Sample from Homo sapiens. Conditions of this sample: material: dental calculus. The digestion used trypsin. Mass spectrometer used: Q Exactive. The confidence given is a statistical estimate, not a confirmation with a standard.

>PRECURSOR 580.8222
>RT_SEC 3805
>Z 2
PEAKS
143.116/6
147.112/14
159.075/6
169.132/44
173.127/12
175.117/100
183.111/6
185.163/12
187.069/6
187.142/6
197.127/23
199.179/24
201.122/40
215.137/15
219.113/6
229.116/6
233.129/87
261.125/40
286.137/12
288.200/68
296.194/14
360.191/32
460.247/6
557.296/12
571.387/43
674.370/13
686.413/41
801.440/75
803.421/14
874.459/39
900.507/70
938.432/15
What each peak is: 175.117 = y1 +R | 288.200 = y2 +I | 571.387 = y5 +AIV | 686.413 = y6 +D | 801.440 = y7 +D | 900.507 = y8 +V | 261.125 = b2 +IM[Oxidation] | 360.191 = b3 +V | 197.127 = b2-CH4SO | 296.194 = b3-CH4SO | 233.129 = a2 | 159.075 = int. DA-CO | 187.069 = int. DA
ID: IM[Oxidation]VDDAIVIR
Confidence: high, 99%
Alternative assignments: none
Molecular formula: C50H89N13O16S; Calculated mass: 1159.6271 Da; Share of listed intensity explained: 67%; Bonds covered: 6 of 9; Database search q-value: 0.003; Source protein: Autophagy-related protein 2 homolog B (ATG2B, Q96BY7); Organism: Homo sapiens; Precursor neutral mass: 1159.630 Da; Residues the ladder does not order: I1-M2, A6-V8